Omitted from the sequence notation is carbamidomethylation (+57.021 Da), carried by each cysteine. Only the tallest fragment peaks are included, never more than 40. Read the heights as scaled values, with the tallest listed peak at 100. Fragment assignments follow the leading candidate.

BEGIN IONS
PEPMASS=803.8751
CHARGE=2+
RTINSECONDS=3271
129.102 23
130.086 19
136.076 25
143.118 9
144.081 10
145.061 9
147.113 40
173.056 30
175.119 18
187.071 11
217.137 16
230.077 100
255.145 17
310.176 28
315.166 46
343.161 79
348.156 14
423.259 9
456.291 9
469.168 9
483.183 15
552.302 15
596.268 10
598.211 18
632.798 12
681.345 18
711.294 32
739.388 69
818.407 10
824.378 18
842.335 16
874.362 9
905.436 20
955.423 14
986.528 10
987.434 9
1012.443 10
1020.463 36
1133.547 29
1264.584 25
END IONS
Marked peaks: 147.113 is y1; 310.176 is y2; 423.259 is y3; 552.302 is y4; 681.345 is y5; 818.407 is y6; 905.436 is y7; 1020.463 is y8; 1133.547 is y9; 1264.584 is y10; 632.798 is y10^2; 173.056 is b1; 230.077 is b2; 343.161 is b3; 129.102 is y1-H2O; 130.086 is y1-NH3; 145.061 is a1; 315.166 is a3; 469.168 is int. DSHE; 483.183 is int. SHEE; 136.076 is immonium Y
Assignment: [Carbamyl]-EGLMLDSHEELYK (0.99)
Formula: C69H107N17O25S | Error: +0.7 ppm | Protein match: Cytoplasmic dynein 1 heavy chain 1 (DYNC1H1, Q14204) | Measured neutral mass: 1605.736 Da | Residues the ladder does not order: none

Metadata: The sample analysed here came from Homo sapiens. Sample conditions: clinical group: histologically normal; time: adult; material: CD4+ T cells; extract: basic reversed-phase peptide fractionation; method: basic reversed-phase fractionation, LTQ Orbitrap Elite; fraction: 18. The proteins had been digested by trypsin. The experiment used HCD for fragmentation.